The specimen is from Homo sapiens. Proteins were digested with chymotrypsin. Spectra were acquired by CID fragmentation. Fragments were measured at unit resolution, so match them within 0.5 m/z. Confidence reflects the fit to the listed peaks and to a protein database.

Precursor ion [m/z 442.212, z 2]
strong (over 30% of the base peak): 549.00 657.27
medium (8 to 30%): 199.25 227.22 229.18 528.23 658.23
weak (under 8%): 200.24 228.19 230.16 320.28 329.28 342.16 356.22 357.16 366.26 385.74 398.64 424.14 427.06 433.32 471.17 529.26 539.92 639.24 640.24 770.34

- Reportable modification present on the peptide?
  Modifications to report: none.

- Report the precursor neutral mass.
  In daltons, 882.409, from (m/z − 1.00728) × 2.

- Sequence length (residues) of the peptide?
  8 residues long.

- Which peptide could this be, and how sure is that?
  QVQGEPPE (95%)

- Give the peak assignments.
  342.16: y3 +PPE, 528.23: y5 +GE, 356.22: b3 +QVQ, 227.22: y2-H2O or y4-H2O^2+, 433.32: p-H2O^2+, 357.16: b3 M+1, 529.26: y5 M+1